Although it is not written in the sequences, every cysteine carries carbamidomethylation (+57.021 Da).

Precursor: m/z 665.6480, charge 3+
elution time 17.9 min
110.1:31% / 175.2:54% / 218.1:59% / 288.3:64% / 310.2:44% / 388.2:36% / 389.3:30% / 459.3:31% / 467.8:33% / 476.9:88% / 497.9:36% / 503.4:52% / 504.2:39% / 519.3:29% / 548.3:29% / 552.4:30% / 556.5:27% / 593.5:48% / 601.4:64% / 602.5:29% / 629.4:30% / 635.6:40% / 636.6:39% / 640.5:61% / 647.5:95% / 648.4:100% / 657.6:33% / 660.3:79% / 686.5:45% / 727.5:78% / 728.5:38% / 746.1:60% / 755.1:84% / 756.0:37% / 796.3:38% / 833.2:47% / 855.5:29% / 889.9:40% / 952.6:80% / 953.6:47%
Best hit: GCLGVHTASCPQSHNTLR, probability 0.99
Elemental formula: C80H131N29O27S2
Theoretical neutral mass: 1993.9211 Da
Source protein: Bax inhibitor 1, related protein (TGME49_255895, S8F3E8)
Protein positions: 495-512
Matched peaks:
y13^2: 755.1
y8: 952.6
y6: 727.5
y2: 288.3
y5: 640.5
b2: 218.1
y1: 175.2
y4: 503.4
y16^3: 593.5
y8+i: 953.6
y15^2: 833.2
y12^2: 686.5
y16^2: 889.9
y6+i: 728.5
b8: 796.3
b4: 388.2
imm. H: 110.1
y3: 389.3
y7: 855.5
y9^2: 556.5

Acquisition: This one is from Toxoplasma gondii. Isolated conoid preparation run on 12% Bis-Tris SDS-PAGE, lanes cut into three sections and pooled, in-gel trypsin digestion; 2 h gradient on C18 CSH nanocolumn, Orbitrap Eclipse OT-IT-HCD. Proteins were digested with trypsin. Acquisition instrument: Orbitrap Eclipse. Fragment masses are of low resolution, good to about 0.5 m/z.